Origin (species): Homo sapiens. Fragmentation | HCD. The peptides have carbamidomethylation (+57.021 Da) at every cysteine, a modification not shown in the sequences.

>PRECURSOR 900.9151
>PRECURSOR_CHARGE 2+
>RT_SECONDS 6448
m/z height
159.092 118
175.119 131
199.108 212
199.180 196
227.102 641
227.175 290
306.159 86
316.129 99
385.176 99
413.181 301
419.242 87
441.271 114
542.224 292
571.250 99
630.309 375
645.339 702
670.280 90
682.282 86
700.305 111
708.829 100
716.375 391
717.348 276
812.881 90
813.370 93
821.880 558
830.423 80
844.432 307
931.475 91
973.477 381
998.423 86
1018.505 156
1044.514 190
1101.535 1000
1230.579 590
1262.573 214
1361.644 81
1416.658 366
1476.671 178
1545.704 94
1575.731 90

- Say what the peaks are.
  y1 +R: 175.119
y2 +M: 306.159
y3 +L: 419.242
y5 +PE: 645.339
y6 +A: 716.375
y7 +Q: 844.432
y8 +E: 973.477
y9 +A: 1044.514
y10 +G: 1101.535
y11 +E: 1230.579
y12 +W: 1416.658
y12++: 708.829
y13 +E: 1545.704
y14++ +P: 821.880
b4: 385.176
b5 +W: 571.250
y14-H2O++: 812.881
y14-NH3++: 813.370
b6-H2O: 682.282
int(PE-CO): 199.108
int(PE): 227.102
int(EW): 316.129
int(PEW): 413.181
int(PEWE): 542.224
int(PEWEGA): 670.280
imm. W: 159.092

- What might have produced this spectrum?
  1. SAPEWEGAEQAPELMR, probability 99%

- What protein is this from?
  DENN domain-containing protein 3 (DENND3, A2RUS2), residues 604 to 619.

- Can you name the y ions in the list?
  y1, y2, y3, y5, y6, y7, y8, y9, y10, y11, y12, y13 and y14.

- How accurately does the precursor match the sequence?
  The computed m/z is 900.9147; the error is therefore +0.4 ppm.

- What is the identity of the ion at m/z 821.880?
  m/z 821.880 = y14++; the last 14 residues (PEWEGAEQAPELMR), charge 2+.